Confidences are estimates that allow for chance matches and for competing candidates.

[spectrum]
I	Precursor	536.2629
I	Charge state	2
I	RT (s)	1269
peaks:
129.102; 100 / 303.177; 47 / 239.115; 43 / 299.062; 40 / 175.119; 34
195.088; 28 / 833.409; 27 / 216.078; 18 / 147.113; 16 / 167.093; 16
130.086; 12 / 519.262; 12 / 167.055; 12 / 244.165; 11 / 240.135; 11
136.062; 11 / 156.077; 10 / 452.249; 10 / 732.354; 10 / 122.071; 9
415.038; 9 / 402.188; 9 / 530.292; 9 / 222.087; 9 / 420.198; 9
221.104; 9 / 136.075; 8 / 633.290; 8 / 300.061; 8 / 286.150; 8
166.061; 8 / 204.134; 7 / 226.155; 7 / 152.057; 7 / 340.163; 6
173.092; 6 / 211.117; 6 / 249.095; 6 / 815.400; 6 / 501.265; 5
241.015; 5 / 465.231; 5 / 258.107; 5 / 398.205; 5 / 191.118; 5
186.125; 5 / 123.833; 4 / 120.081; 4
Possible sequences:
- THTVNTDQR | 0.99
Elemental formula: C42H70N16O17 | Theoretical neutral mass: 1070.5105 Da | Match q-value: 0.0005
Ion assignments:
175.12,y1 +R
303.18,y2 +Q
519.26,y4 +TD
633.29,y5 +N
732.35,y6 +V
833.41,y7 +T
239.12,b2 +TH
340.16,b3 +T
286.15,y2-NH3
815.40,y7-H2O
221.10,b2-H2O
211.12,a2

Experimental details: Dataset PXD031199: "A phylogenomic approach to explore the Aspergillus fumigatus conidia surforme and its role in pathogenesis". Sample details: material: conidial surface peptides (trypsin shaving); medium: potato dextrose agar. The peptides come from proteins digested with trypsin. Data were collected on Q Exactive HF.